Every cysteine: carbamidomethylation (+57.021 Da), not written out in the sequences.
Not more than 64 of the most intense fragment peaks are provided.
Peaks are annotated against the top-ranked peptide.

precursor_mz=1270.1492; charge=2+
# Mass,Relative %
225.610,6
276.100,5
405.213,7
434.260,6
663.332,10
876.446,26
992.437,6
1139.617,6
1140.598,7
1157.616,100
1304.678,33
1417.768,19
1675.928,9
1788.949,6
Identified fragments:
- 276.100: internal QM[Oxidation]
- 405.213: b3
- 434.260: y4
- 663.332: y6
- 876.446: y8
- 1140.598: y11-NH3
- 1157.616: y11
- 1304.678: y12
- 1417.768: y13
- 1788.949: y17
Best candidate: LYQM[Oxidation]QANGSLLFPAINVNDSVTK
Estimated probability: 0.90
Other contenders: none
Molecular formula: C112H179N29O36S
Error: +2.0 ppm
Explained intensity: 89%
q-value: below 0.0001
From protein: Adenosylhomocysteinase (SAHH, A0A3Q7I9U4)
Protein positions: 213-235

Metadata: The sample material stems from Solanum lycopersicum. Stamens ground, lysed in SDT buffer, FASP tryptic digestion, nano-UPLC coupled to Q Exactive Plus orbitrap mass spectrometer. Sample details: strain: Micro-Tom; material: stamens from 10 mm floral buds. The peptides result from digestion with trypsin.